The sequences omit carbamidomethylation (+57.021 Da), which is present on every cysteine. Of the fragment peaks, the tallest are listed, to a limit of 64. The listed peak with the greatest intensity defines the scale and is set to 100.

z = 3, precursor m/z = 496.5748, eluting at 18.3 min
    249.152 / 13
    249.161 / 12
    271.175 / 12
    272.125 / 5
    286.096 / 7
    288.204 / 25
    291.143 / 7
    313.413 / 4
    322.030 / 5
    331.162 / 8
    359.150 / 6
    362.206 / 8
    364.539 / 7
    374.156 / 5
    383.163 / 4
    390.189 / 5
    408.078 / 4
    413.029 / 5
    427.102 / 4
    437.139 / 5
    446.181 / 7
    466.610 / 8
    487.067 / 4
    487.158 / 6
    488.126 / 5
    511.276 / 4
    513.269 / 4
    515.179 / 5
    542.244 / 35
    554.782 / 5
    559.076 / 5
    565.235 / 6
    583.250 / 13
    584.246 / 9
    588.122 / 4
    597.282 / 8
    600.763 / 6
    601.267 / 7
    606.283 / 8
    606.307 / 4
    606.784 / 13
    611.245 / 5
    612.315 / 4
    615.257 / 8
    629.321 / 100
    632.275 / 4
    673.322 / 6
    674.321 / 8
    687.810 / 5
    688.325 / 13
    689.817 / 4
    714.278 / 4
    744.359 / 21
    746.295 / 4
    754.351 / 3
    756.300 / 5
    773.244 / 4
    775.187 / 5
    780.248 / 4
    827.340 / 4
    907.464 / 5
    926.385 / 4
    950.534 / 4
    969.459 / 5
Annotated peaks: y2 288.204; y5 629.321; y9 2+ 542.244; y10 2+ 606.283; y11 2+ 687.810; b6 744.359; b10 2+ 600.763; y2-NH3 271.175; y10-H2O 2+ 597.282; a2 249.161; internal-KDS 331.162; b10 2+ M+1 601.267
Suggested sequence: LYKDSHDPEDLR
Certainty: 99%
Next best: -
Mods: none; Calculated mass: 1486.7052 Da; Mass error: -1.8 ppm; Backbone bonds with an ion: 6 of 11; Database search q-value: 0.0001; Protein match: tRNA N6-adenosine threonylcarbamoyltransferase (tsaD, Q9ABZ9); Protein positions: 267-278; Species: Caulobacter vibrioides

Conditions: The sample material stems from Caulobacter vibrioides NA1000. The sample: strain: NA1000; material: whole cells. Digestion protease: trypsin. Instrument = timsTOF Pro.